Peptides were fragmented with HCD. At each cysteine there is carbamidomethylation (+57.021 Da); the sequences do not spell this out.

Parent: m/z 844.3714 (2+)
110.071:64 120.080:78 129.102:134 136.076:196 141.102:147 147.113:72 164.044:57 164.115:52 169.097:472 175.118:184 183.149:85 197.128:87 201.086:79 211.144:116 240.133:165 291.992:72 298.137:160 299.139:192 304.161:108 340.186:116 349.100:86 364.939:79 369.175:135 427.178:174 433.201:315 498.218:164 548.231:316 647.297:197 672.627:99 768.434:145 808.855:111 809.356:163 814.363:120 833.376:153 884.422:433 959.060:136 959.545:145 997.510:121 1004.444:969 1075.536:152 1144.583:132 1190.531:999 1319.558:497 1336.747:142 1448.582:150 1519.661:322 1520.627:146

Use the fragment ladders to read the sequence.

The precursor ion (m/z 844.3714, charge 2+) has a neutral mass of 1686.728 Da.

Beginning at water plus a proton (19.018), read the y ions from the C-terminus:
y1 175.118: +156.100 = R
y2 304.161: +129.043 = E
y3 433.201: +129.040 = E
y4 548.231: +115.030 = D
y5 647.297: +99.066 = V
y6 833.376: +186.079 = W
y8 1004.444: +171.068 = a gap, perhaps G + N
y9 1190.531: +186.087 = W
y10 1319.558: +129.027 = E
The gap from the last y ion to the whole peptide (MH+) is 368.18, which corresponds to a gap of unknown composition

For the b series, read from the N-terminus and start from a proton (1.007):
b2 169.097: +168.090 = a gap, perhaps A + P
b3 240.133: +71.036 = A
b4 369.175: +129.042 = E
b5 498.218: +129.043 = E

Sequence with mass gaps: [168.090]AEEW[171.068]WVDEER.

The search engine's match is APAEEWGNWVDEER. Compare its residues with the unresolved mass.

- AP: calculated 168.090, observed 168.090
- GN: calculated 171.064, observed 171.068
The whole peptide comes to 1686.727 Da, against 1686.728 measured.

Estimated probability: 99%
Peak labels: 141.102 [a2], 169.097 [b2], 175.118 [y1], 201.086 [internal AE], 240.133 [b3], 298.137 [internal PAE], 304.161 [y2], 369.175 [b4], 427.178 [internal PAEE], 433.201 [y3], 498.218 [b5], 548.231 [y4], 647.297 [y5], 808.855 [y13^2], 809.356 [y13^2+i], 833.376 [y6], 1004.444 [y8], 1190.531 [y9], 1319.558 [y10]